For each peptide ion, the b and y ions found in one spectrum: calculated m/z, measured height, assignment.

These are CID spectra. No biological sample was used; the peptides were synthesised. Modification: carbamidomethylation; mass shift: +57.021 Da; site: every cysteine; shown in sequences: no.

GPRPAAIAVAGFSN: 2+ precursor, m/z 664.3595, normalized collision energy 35
220.09 10 y_2
311.18 5 b_3
367.16 8 y_3
408.24 2 b_4
417.25 7 b_9++
424.18 16 y_4
452.77 10 b_10++
479.27 5 b_5
481.28 26 b_11++
495.22 53 y_5
550.31 12 b_6
554.82 35 b_12++
587.32 5 y_12++
594.29 20 y_6
598.33 63 b_13++
635.85 23 y_13++
734.43 27 b_8
778.41 6 y_8
833.50 100 b_9
849.45 4 y_9
904.54 57 b_10
920.48 6 y_10
961.56 27 b_11
1017.54 5 y_11
1108.63 40 b_12
1195.66 5 b_13

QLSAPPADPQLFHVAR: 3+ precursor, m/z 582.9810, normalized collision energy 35
242.15 3 b_2
246.16 1 y_2
345.22 1 y_3
400.22 1 b_4
482.28 2 y_4
484.28 33 y_8++
541.79 2 y_9++
577.31 57 y_10++
625.84 7 y_11++
629.35 3 y_5
674.36 100 y_12++
709.88 4 y_13++
742.44 2 y_6
753.40 32 y_14++
780.39 2 b_8
967.55 2 y_8

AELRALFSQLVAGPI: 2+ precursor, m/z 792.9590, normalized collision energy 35
229.15 14 y_2
286.18 18 y_3
357.21 22 y_4
456.28 11 y_5
470.27 3 b_4
508.78 2 b_9++
541.31 3 b_5
565.32 5 b_10++
569.37 9 y_6
614.86 3 b_11++
636.38 1 y_12++
650.37 4 b_12++
654.39 20 b_6
678.89 12 b_13++
692.92 5 y_13++
697.42 7 y_7
727.41 10 b_14++
757.44 1 y_14++
784.46 10 y_8
801.46 27 b_7
888.49 9 b_8
931.52 11 y_9
1016.55 16 b_9
1044.61 2 y_10
1115.65 2 y_11
1129.64 27 b_10
1228.70 100 b_11
1299.74 72 b_12
1356.76 55 b_13

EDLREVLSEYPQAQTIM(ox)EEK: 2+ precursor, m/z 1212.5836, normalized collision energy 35
552.23 3 y_4
665.32 1 y_5
742.37 3 b_6
766.37 4 y_6
855.46 5 b_7
894.42 2 y_7
942.49 2 b_8
965.46 3 y_8
1071.53 15 b_9
1090.55 100 y_18++
1139.53 2 b_19++
1148.06 5 y_19++
1190.57 19 y_10
1234.59 19 b_10
1353.64 9 y_11
1459.71 3 b_12
1482.68 2 y_12
1530.74 4 b_13
1569.71 5 y_13
1658.80 5 b_14
1682.79 2 y_14
1759.85 2 b_15
1872.93 4 b_16